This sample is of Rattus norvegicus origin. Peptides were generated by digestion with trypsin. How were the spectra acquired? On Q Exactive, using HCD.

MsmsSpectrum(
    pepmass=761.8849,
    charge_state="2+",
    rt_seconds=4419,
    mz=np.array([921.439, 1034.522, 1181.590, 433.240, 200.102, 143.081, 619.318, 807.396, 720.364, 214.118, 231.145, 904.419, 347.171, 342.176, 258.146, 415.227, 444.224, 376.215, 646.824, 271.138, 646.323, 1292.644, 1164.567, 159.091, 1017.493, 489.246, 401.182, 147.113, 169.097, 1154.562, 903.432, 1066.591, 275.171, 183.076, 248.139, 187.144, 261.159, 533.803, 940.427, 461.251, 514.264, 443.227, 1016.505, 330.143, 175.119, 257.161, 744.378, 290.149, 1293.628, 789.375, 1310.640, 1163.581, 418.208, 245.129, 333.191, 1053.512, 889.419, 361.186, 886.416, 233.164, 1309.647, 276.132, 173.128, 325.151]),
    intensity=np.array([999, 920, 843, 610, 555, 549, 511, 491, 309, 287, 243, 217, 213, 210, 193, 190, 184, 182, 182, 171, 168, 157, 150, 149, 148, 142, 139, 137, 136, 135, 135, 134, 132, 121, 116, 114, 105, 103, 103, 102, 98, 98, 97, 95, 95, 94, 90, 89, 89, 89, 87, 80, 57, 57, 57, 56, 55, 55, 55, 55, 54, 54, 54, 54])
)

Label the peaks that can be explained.
143.08 [b2] | 147.11 [y1] | 159.09 [imm. W] | 200.10 [int. AQ] | 214.12 [b3] | 233.16 [int. FL-CO] | 248.14 [int. QF-CO] | 257.16 [y2-H2O] | 258.15 [y2-NH3] | 261.16 [int. FL] | 271.14 [int. AAQ] | 275.17 [y2] | 276.13 [int. QF] | 325.15 [b4-NH3] | 342.18 [b4] | 347.17 [int. AQF] | 376.22 [y3] | 415.23 [y4-H2O] | 418.21 [int. AAQF] | 433.24 [y4] | 461.25 [a5] | 489.25 [b5] | 619.32 [y5] | 646.32 [y11-H2O 2+] | 646.82 [y11-H2O 2+ isotope] | 720.36 [y6] | 807.40 [y7] | 903.43 [y8-H2O] | 904.42 [y8-NH3] | 921.44 [y8] | 1016.51 [y9-H2O] | 1017.49 [y9-NH3] | 1034.52 [y9] | 1163.58 [y10-H2O] | 1164.57 [y10-NH3] | 1181.59 [y10] | 1309.65 [y11]

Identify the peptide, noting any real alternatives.
AAAQFLNSTWGTQK (0.99)

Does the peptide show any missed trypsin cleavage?
No.

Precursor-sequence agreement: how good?
The expected m/z is 761.8861, making the error -1.5 ppm.

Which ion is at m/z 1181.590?
For m/z 1181.590, the assignment is y10: the last 10 residues (FLNSTWGTQK), charge 1+.